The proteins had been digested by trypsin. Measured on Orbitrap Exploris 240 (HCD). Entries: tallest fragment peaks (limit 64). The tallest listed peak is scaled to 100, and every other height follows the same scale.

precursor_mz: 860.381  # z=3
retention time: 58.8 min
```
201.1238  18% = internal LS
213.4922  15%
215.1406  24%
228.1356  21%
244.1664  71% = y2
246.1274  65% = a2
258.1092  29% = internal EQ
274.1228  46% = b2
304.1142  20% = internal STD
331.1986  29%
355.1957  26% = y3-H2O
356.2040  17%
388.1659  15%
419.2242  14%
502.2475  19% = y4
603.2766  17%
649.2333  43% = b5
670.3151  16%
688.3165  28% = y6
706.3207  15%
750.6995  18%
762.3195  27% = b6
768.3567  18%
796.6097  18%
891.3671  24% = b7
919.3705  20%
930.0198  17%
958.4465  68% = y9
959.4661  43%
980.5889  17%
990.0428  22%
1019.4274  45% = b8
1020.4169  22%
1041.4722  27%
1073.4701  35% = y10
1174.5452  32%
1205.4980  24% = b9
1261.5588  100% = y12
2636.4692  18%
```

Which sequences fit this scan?
C(cam)LMEDIEQWLSTDVGNDAEEPK
Match probability: 99%

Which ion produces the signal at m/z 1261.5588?
m/z: 1261.5588 | Ion: y12 | Description: the last 12 residues (STDVGNDAEEPK), charge 1+

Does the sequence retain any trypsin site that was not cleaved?
It has none.

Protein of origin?
Target of Myb1 membrane trafficking protein (TOM1, O60784), residues 415 to 436.